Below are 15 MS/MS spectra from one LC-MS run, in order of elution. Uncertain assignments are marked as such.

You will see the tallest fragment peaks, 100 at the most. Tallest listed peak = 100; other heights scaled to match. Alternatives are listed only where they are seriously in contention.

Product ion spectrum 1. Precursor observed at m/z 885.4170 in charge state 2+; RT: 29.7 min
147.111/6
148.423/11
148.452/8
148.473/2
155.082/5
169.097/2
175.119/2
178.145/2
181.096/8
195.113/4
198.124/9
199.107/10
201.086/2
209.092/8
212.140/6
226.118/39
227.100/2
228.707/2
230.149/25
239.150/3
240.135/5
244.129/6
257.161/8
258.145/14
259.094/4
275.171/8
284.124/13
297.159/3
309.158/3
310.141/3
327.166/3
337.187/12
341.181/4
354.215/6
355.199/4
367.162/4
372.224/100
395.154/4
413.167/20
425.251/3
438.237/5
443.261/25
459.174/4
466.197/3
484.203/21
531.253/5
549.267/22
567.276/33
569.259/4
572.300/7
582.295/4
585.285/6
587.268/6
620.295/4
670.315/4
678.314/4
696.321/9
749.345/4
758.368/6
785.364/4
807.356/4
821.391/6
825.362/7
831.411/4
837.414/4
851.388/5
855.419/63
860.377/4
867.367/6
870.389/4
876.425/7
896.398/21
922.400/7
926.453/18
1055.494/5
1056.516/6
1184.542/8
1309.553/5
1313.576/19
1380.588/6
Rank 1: EPTKEGEAPEEEAPQK as its M+1 isotope [fairly high]; alternatively EPTKEEGAPEEEAPQK as its M+1 isotope [very low]
These differ by one swap of neighbours.
Explained intensity: 38% | Backbone bonds with an ion: 8 of 15 | Protein: Uncharacterized protein (g.23426, A0A1B6EKV8) | Residues whose order the peaks leave open: E1-P2, T3-K4, G6-E11
Assignments under the best match: y3 = 372.224 | b5-H2O = 567.276 | y4 = 443.261 | y12 = 1313.576 | y2-NH3 = 258.145 | a2 = 199.107 | y2-H2O = 257.161 | y11 = 1184.542 | y2 = 275.171 | b2-H2O = 209.092 | y5 = 572.300 | b8-NH3 = 825.362 | b9-NH3 = 922.400 | b13-NH3 = 1380.588 | b5 = 585.285 | y1 = 147.111 | b12-NH3 = 1309.553 | b4-H2O = 438.237 | y3-NH3 = 355.199 | b3-H2O = 310.141 | y4-H2O = 425.251 | b2 = 227.100

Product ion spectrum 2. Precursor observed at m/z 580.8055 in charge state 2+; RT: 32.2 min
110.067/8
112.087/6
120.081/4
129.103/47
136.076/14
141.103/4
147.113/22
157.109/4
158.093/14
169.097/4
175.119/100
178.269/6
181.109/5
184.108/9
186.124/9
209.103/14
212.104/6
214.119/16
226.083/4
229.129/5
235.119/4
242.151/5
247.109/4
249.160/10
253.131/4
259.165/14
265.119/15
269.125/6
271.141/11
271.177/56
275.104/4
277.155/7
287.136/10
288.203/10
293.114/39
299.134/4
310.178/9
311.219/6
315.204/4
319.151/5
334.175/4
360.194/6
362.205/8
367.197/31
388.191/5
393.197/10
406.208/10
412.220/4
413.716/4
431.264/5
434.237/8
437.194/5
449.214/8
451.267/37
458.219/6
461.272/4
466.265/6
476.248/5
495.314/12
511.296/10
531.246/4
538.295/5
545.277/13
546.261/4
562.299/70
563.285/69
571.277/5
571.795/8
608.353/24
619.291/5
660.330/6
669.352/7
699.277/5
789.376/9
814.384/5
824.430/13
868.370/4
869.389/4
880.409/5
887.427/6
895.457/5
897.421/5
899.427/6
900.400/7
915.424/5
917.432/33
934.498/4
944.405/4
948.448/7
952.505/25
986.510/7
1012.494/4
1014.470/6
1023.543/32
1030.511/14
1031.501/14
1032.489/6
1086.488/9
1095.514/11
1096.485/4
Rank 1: HAQAIEAATVK + a sodium ion in place of a proton (+21.982 Da) (site open) [low]
Assignments: y1-H2O = 129.103 | y10 = 1023.543 | y9 = 952.505 | y1 = 147.113 | b2 = 209.103 | b9-H2O(2+) = 449.214 | precursor-H2O(2+) = 571.795 | b9(2+) = 458.219 | b9-H2O = 897.421 | b3-H2O = 319.151 | b8 = 814.384 | a2 = 181.109 | b9 = 915.424 | y9-H2O = 934.498

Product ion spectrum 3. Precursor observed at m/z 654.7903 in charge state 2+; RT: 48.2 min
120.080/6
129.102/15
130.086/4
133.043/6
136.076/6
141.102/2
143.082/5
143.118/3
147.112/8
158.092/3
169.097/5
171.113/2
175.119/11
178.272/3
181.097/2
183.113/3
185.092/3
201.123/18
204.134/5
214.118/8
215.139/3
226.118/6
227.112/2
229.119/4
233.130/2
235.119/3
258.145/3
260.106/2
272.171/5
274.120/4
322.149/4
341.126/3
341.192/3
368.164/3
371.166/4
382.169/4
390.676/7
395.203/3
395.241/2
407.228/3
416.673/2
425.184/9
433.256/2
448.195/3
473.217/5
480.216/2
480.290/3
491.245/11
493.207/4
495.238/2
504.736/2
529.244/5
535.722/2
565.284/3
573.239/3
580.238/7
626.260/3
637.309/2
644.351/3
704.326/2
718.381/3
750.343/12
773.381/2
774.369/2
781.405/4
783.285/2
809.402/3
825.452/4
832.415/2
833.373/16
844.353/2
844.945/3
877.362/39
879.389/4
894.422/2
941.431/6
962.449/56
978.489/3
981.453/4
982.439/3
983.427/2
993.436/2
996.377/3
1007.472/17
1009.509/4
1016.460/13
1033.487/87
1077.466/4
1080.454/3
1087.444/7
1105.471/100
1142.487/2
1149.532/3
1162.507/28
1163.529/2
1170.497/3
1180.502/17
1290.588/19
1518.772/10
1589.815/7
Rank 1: DLSNEGLSC(+57.02)EGK [fairly high]
Error: -0.2 ppm | Explained intensity: 13% | Backbone bonds with an ion: 8 of 11 | Protein: Uncharacterized protein (g.36718, A0A1B6GTQ0) | Peptide ends: one end was not made by the enzyme | Residues whose order the peaks leave open: D1-L2, G6-L7, C9-E10
Assignments: a2 = 201.123 | y1-H2O = 129.102 | y7 = 750.343 | y1 = 147.112 | y5 = 580.238 | b10-H2O = 1087.444 | immonium C(cam) = 133.043 | y2 = 204.134 | y8 = 879.389 | b2 = 229.119 | y1-NH3 = 130.086 | y4 = 493.207 | y10 = 1080.454 | y9 = 993.436

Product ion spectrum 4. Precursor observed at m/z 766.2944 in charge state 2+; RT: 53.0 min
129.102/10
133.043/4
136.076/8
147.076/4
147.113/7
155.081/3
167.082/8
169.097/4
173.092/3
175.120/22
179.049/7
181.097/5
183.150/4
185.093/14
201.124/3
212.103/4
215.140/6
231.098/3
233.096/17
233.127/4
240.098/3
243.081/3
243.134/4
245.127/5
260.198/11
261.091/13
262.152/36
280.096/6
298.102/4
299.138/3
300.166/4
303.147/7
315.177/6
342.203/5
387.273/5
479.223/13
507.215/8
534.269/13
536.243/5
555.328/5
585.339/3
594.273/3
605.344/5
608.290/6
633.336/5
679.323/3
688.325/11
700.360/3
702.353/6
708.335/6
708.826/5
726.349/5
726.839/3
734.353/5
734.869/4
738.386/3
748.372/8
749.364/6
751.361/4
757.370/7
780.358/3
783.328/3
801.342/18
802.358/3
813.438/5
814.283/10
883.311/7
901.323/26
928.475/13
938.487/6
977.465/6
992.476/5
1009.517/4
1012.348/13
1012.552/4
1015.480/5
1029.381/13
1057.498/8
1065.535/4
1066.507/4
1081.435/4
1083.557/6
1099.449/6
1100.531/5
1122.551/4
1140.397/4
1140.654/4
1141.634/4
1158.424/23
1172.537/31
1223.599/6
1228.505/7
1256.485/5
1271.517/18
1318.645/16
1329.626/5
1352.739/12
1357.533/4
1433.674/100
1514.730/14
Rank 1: EMLEQSGSNEEEGA, carrying a sodium ion in place of a proton (+21.982 Da) at an undetermined site [fairly high]
Protein: Cytosol aminopeptidase (g.22067, A0A1B6F8M8)
Assignments: y9 = 901.323 | y11 = 1158.424 | y12 = 1271.517 | a2 = 233.096 | y10 = 1029.381 | b2 = 261.091 | y10-NH3 = 1012.348 | y8 = 814.283 | y9-H2O = 883.311 | y3-H2O = 280.096 | y2 = 147.076 | y3 = 298.102 | y11-H2O = 1140.397 | b2-H2O = 243.081

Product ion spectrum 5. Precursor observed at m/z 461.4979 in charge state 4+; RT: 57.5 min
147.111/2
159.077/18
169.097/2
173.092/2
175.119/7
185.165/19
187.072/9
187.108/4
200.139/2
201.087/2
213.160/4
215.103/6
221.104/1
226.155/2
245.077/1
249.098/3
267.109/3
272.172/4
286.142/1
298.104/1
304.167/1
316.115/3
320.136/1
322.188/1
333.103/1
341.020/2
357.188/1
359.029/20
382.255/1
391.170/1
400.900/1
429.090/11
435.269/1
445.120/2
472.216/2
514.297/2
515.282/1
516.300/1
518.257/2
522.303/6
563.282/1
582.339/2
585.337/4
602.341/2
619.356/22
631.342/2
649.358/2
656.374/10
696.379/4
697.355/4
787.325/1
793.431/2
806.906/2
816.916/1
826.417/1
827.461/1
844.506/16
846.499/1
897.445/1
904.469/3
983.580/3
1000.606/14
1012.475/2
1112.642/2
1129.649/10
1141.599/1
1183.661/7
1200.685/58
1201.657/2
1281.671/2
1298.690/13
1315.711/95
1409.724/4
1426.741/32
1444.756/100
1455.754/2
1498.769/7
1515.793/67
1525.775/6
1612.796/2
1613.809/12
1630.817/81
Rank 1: unknown

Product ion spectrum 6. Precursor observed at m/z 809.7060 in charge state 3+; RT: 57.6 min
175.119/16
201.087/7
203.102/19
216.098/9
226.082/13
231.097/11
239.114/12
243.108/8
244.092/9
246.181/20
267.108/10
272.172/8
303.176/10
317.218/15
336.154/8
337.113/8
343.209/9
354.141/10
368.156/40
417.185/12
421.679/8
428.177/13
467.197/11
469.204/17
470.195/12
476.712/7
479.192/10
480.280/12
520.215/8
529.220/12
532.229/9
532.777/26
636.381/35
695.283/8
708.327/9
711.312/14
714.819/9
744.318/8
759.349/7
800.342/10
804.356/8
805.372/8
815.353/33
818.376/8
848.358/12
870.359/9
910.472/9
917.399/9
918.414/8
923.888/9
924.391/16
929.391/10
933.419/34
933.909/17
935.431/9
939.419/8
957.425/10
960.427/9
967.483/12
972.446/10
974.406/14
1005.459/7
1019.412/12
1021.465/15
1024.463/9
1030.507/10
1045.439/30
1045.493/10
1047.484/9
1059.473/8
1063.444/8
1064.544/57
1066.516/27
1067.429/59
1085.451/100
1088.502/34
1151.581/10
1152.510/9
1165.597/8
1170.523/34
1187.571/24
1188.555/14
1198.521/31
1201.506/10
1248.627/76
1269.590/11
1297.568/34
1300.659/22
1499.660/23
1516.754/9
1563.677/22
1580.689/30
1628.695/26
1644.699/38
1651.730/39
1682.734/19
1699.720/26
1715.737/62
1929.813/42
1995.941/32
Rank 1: TEHTQNHSQIVMAEAM(+15.99)TYAVK, carrying a sodium ion in place of a proton (+21.982 Da) at an undetermined site [low]; alternatively TEHTQNHSQIVM(+15.99)AEAMTYAVK with a sodium ion in place of a proton (+21.982 Da); the site is not settled [very low]
Localization is not certain.
Protein: Cytosol aminopeptidase (g.23098, A0A1B6G7K8)
Assignments under the best match: b17-H2O = 1929.813 | b3 = 368.156 | y10-CH4SO = 1088.502 | y18-CH4SO = 1995.941 | b9-H2O = 1045.439 | b14 = 1628.695 | b15 = 1699.720 | y11-CH4SO = 1187.571 | y12-CH4SO = 1300.659 | y2 = 246.181 | a2 = 203.102 | b15-NH3 = 1682.734 | b4 = 469.204 | b16(2+) 13C = 924.391 | y9 = 1021.465 | y3 = 317.218 | b6 = 711.312 | b17(2+) = 974.406 | b7 = 848.358 | y4 = 480.280 | y8-NH3(2+) = 467.197 | b2 = 231.097 | b9(2+) = 532.229 | y10 = 1152.510 | b16(2+) = 923.888 | b8-H2O = 917.399 | b9 = 1063.444 | int. TYA = 336.154

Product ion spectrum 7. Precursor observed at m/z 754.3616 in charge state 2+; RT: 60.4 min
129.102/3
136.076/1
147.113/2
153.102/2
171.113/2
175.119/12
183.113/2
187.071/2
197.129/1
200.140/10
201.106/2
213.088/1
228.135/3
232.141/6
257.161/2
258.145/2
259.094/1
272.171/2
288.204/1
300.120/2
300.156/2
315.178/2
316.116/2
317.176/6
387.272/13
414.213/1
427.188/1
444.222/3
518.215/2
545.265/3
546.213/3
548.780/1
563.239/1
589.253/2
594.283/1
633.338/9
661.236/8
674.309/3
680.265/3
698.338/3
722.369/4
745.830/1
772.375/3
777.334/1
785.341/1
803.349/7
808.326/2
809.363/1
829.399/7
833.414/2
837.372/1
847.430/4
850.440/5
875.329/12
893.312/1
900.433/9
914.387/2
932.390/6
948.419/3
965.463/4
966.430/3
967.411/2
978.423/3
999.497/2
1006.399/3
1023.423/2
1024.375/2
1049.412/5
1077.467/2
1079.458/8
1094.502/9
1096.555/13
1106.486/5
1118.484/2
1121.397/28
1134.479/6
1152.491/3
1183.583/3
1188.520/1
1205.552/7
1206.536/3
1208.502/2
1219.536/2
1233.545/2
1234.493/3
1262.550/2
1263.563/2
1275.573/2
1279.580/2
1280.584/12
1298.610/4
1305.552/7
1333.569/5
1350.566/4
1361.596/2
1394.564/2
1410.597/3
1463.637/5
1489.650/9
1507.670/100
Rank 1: NLWEDQPTQVQK, carrying a sodium ion in place of a proton (+21.982 Da) at an undetermined site [low]
Assignments: y10 = 1280.584 | a2 = 200.140 | y9 = 1094.502 | a10 = 1205.552 | b9 = 1134.479 | a9 = 1106.486 | y8 = 965.463 | b2 = 228.135 | b5 = 680.265 | y1-H2O = 129.102 | y2-H2O = 257.161 | y2-NH3 = 258.145 | y10-NH3 = 1263.563 | b11 = 1361.596 | y1 = 147.113 | y9-NH3 = 1077.467 | b10 = 1233.545 | b6 = 808.326 | b3 = 414.213

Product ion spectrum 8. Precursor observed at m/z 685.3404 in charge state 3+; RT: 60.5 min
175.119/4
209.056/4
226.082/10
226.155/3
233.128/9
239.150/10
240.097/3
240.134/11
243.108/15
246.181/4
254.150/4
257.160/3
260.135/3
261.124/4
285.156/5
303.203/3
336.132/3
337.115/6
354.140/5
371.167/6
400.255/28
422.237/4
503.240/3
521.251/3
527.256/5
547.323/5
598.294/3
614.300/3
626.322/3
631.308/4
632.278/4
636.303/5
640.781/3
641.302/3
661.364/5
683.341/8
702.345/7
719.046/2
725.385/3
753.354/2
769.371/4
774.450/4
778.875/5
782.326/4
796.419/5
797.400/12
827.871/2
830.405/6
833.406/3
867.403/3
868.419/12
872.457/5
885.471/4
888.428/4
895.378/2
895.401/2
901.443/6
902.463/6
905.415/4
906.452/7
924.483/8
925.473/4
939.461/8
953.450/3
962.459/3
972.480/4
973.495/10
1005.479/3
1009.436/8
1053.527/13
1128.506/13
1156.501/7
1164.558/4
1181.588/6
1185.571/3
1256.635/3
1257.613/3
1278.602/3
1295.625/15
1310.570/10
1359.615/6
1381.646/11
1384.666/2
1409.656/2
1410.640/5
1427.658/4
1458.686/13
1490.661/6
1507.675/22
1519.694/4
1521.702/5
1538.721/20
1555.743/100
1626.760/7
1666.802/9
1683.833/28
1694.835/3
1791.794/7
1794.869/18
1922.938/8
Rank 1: NQQKPYNQEQLNFPGVK + a sodium ion in place of a proton (+21.982 Da) (site open) [fairly high]
Protein: Hemocyanin C-terminal domain-containing protein (g.21748, A0A1B6F5E8)
Assignments: y13 = 1555.743 | y4 = 400.255 | y14 = 1683.833 | b12 = 1507.675 | y13-NH3 = 1538.721 | y15-NH3 = 1794.869 | b2 = 243.108 | y11 = 1295.625 | y9 = 1053.527 | y12 = 1458.686 | b2-NH3 = 226.082 | y14-NH3 = 1666.802 | int. PY-CO = 233.128 | y16-NH3 = 1922.938 | b15-NH3 = 1791.794 | y15(2+) = 906.452 | y10 = 1181.588 | b3 = 371.167 | b12-NH3 = 1490.661 | y5 = 547.323 | y6 = 661.364 | b3-NH3 = 354.140 | int. PGV = 254.150 | b10-NH3(2+) = 632.278 | int. PY = 261.124 | y7 = 774.450 | y10-NH3 = 1164.558 | y2 = 246.181 | y8-NH3 = 885.471 | y13-H2O(2+) = 769.371 | y11-NH3 = 1278.602 | int. QK = 257.160 | b10(2+) = 640.781 | int. KP = 226.155 | y14-H2O(2+) = 833.406 | b14-H2O(2+) = 867.403 | y3 = 303.203 | b13(2+) = 827.871

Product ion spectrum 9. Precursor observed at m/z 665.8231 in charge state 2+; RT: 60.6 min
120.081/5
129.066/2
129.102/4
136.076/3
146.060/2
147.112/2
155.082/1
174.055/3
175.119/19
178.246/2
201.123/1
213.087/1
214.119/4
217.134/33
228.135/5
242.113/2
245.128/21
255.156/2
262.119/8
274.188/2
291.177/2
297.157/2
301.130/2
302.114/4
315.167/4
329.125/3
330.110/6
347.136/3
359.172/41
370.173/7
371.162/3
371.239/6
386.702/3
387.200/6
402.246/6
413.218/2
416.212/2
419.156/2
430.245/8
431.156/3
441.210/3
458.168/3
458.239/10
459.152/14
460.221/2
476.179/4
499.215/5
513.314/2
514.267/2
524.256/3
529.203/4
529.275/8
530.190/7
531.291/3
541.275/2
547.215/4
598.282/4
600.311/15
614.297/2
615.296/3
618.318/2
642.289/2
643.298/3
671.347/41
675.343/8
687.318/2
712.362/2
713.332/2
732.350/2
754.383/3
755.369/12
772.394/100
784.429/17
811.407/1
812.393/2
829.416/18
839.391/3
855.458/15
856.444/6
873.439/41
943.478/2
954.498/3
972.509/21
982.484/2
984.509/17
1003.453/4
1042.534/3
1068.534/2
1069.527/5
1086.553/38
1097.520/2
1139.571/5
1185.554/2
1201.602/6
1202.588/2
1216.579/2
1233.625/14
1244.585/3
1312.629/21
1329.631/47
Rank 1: QW(+31.99)EAIAAAAPDR [fairly high]
Error: +0.2 ppm | Explained intensity: 25% | Backbone bonds with an ion: 10 of 11 | Residues whose order the peaks leave open: P10-D11
Assignments: y7 = 671.347 | y1 = 175.119 | y10 = 984.509 | y8 = 784.429 | y6 = 600.311 | b3-NH3 = 459.152 | y4 = 458.239 | y5 = 529.275 | y3-NH3 = 370.173 | b4-NH3 = 530.190 | y3 = 387.200 | b2-NH3 = 330.110 | int. AAA = 214.119 | b4-H2O = 529.203 | b3 = 476.179 | b4 = 547.215 | b3-H2O = 458.168 | b2-H2O = 329.125 | y4-NH3 = 441.210 | b2 = 347.136 | y11 = 1202.588 | y11-NH3 = 1185.554 | int. W(+31.99)EA = 419.156 | b5-H2O = 642.289 | b6-H2O = 713.332

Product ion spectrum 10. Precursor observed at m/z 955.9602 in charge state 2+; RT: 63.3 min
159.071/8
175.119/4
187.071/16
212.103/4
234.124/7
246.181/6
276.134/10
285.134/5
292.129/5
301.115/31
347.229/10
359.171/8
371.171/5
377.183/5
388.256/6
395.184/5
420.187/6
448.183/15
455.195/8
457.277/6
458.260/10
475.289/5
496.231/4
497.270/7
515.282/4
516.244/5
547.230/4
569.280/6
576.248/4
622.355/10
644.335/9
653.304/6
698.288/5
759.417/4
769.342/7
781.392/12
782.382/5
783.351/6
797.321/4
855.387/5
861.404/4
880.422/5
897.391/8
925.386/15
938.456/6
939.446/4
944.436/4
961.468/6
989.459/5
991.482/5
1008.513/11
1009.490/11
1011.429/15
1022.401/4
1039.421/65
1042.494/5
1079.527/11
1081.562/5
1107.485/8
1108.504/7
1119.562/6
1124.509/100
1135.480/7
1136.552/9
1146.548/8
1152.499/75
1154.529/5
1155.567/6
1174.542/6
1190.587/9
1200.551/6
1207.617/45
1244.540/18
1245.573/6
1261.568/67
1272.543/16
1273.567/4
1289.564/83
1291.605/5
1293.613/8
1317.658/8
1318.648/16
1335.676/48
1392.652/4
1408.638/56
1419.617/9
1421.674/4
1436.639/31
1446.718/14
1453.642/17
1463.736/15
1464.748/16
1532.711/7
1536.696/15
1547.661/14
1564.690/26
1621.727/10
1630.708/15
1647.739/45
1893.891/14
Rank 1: no confident match

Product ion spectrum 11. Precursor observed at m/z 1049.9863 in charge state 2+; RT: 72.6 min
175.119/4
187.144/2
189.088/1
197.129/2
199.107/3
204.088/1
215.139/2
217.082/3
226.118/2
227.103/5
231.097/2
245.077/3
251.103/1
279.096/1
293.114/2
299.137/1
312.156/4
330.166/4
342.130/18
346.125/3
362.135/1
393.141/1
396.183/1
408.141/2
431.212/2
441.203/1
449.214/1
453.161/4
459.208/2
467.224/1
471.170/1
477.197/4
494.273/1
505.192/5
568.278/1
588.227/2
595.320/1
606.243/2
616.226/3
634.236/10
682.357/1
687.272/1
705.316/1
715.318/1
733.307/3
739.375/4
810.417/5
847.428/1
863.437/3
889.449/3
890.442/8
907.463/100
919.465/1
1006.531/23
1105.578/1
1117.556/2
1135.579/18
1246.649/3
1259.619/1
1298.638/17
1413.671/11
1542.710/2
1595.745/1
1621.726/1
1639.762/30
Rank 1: ITDEPEDYEVPAGSTATFR as its M+1 isotope [high]
Explained intensity: 88% | Backbone bonds with an ion: 15 of 18 | Protein: Ig-like domain-containing protein (g.41734, A0A1B6GFS1) | Residues whose order the peaks leave open: I1-T2, A16-F18
Assignments: y9 = 907.463 | y15 = 1639.762 | y10 = 1006.531 | y11 = 1135.579 | int. DEP = 342.130 | y12 = 1298.638 | y13 = 1413.671 | int. PEDYE = 634.236 | y9-NH3 = 890.442 | int. EP = 227.103 | int. PEDY = 505.192 | y8 = 810.417 | y1 = 175.119 | b3-H2O = 312.156 | b3 = 330.166 | y7 = 739.375 | int. DE = 245.077 | y9-H2O = 889.449 | int. EP-CO = 199.107 | int. TD = 217.082 | int. PEDYEV = 733.307 | int. TDE = 346.125 | b4 = 459.208 | y14 = 1542.710 | int. EDY = 408.141 | b2 = 215.139 | a2 = 187.144 | y11-H2O = 1117.556 | int. YE = 293.114 | b2-H2O = 197.129 | int. PAG = 226.118 | a4 = 431.212 | y5 = 595.320 | y4 = 494.273 | int. DY-CO = 251.103 | int. ST = 189.088 | b4-H2O = 441.203 | y6 = 682.357 | int. DEPE = 471.170 | int. DY = 279.096

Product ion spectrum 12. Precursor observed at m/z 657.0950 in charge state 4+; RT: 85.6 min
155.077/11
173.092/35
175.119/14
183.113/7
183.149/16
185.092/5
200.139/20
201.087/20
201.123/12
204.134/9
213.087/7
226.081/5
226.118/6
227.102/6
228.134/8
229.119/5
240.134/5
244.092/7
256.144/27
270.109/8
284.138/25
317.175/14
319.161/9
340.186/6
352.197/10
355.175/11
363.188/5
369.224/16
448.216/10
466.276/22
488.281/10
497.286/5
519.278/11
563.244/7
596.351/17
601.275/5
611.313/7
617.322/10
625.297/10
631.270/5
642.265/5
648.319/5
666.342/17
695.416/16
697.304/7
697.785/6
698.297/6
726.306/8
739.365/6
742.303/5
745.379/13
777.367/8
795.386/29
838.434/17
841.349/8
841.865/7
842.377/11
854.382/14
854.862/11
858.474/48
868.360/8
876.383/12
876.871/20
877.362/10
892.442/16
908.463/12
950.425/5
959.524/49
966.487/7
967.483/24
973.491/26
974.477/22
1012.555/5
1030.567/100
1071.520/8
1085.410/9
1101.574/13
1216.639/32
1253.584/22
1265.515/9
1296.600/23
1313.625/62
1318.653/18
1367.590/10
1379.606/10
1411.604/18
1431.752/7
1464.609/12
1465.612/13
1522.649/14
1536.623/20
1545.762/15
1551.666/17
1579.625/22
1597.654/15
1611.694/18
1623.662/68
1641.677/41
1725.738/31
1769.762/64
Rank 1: NLLRPEDQLDLSEKDLQEEIAR as its M+1 isotope [fairly high]
Explained intensity: 16% | Backbone bonds with an ion: 11 of 21 | Residues whose order the peaks leave open: N1-L2, L3-D7, D10-E13, E19-A21
Assignments: y7 = 858.474 | b21-H2O(2+) = 1216.639 | y8 = 973.491 | b8 13C = 967.483 | a2 = 200.139 | b7 = 838.434 | y13 = 1545.762 | y1 = 175.119 | y9 = 1101.574 | y6 = 745.379 | y4 = 488.281 | y5 = 617.322 | b2 = 228.134 | b8 = 966.487

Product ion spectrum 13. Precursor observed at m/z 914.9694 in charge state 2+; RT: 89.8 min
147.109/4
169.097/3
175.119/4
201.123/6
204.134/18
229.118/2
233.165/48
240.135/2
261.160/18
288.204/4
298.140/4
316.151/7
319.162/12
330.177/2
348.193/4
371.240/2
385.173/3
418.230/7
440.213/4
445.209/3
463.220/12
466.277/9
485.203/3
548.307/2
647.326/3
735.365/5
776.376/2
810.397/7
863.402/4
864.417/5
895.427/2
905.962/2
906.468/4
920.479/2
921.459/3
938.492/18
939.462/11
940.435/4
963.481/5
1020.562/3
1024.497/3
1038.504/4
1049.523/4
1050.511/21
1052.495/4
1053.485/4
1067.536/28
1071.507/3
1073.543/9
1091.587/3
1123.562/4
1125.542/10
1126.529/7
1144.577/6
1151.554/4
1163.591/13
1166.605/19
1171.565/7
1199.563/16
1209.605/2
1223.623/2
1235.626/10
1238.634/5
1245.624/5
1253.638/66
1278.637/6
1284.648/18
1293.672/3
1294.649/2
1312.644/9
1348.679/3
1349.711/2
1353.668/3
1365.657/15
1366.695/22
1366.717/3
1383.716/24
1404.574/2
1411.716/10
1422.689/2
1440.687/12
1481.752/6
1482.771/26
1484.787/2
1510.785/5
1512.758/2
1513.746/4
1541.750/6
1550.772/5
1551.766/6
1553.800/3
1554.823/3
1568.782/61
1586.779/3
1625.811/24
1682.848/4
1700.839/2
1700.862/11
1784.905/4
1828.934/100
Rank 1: FISDISVEGTQLVVDGK and a sodium ion in place of a proton (+21.982 Da), position not fixed by the fragments [fairly high]
Protein: Glyceraldehyde 3-phosphate dehydrogenase NAD(P) binding domain-containing protein (g.25440, A0A1B6EKT3)
Assignments: precursor = 1828.934 | y12 = 1253.638 | y15 = 1568.782 | a2 = 233.165 | y10 = 1067.536 | a13 = 1383.716 | b15 = 1625.811 | y10-NH3 = 1050.511 | y11 = 1166.605 | y2 = 204.134 | b2 = 261.160 | a12 = 1284.648 | b11 = 1199.563 | y3 = 319.162 | b4 = 463.220 | b13 = 1411.716 | y12-H2O = 1235.626 | b12 = 1312.644 | int. ISD = 316.151 | a11 = 1171.565 | y4 = 418.230 | y15-NH3 = 1551.766 | int. IS = 201.123 | y14 = 1481.752 | b14 = 1510.785 | y15-H2O = 1550.772 | b3 = 348.193 | int. ISD-H2O = 298.140 | y10-H2O = 1049.523 | precursor-NH3(2+) = 906.468 | b10-H2O = 1053.485 | y13 = 1366.717 | b4-H2O = 445.209 | b10 = 1071.507 | int. DI = 229.118 | y15-NH3(2+) = 776.376 | precursor-H2O(2+) = 905.962 | b8-H2O = 895.427

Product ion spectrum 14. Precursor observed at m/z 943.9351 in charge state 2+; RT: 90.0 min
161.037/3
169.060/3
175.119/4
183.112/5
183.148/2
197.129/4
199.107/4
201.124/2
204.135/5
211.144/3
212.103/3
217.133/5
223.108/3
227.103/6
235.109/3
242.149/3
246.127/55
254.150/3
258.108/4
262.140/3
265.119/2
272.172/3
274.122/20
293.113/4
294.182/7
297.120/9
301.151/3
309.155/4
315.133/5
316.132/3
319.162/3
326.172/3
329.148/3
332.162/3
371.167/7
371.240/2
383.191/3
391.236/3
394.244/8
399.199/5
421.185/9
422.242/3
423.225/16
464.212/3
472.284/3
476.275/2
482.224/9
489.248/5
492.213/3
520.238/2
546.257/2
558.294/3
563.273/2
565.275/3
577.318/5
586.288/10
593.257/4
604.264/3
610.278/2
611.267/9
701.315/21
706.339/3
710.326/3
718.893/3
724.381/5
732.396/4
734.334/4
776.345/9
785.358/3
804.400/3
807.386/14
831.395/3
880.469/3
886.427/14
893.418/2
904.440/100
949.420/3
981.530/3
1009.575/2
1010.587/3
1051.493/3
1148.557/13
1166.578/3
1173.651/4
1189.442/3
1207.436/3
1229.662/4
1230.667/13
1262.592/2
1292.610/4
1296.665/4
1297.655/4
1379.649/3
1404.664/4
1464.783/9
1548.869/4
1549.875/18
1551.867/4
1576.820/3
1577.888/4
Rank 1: C(+57.02)IFSSGSPFPPVEYN(+0.98)GK [high]
Error: -0.0 ppm | Explained intensity: 56% | Backbone bonds with an ion: 13 of 16 | Protein: Malic enzyme (g.35329, A0A1B6FNU9) | Residues whose order the peaks leave open: C1-I2, G6-S7, G16-K17
Assignments: y8 = 904.440 | a2 = 246.127 | int. PPVEYN(+0.98) = 701.315 | b2 = 274.122 | int. PPVE = 423.225 | y8-H2O = 886.427 | y7 = 807.386 | y10 = 1148.557 | int. PPVEY = 586.288 | y4 = 482.224 | y5 = 611.267 | b3 = 421.185 | int. PPV = 294.182 | y2 = 204.135 | y5-H2O = 593.257 | int. PV = 197.129 | int. EY = 293.113 | y12 = 1292.610 | y9 = 1051.493 | y3-H2O = 301.151 | int. SGSP = 329.148 | int. PVEYN(+0.98) = 604.264 | y3 = 319.162 | int. FS = 235.109 | int. PVE = 326.172 | y4-H2O = 464.212 | int. SPF = 332.162 | y13 = 1379.649 | y6 = 710.326 | int. EY-CO = 265.119

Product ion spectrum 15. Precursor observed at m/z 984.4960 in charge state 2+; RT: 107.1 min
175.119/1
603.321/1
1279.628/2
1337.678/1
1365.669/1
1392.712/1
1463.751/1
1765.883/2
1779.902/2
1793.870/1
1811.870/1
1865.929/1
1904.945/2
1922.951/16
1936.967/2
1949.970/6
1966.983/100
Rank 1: TSPAMAILQSLTETQQAR with a sodium ion in place of a proton (+21.982 Da); the site is not settled [low]
Assignments: y16 = 1779.902 | a17 = 1765.883 | y11-NH3 = 1279.628 | b13 = 1365.669 | y1 = 175.119 | y5 = 603.321 | y12-NH3 = 1392.712 | a13 = 1337.678 | b17 = 1793.870 | y13-NH3 = 1463.751

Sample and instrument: The proteins had been digested by trypsin. Mass spectrometer used: Orbitrap Fusion Lumos.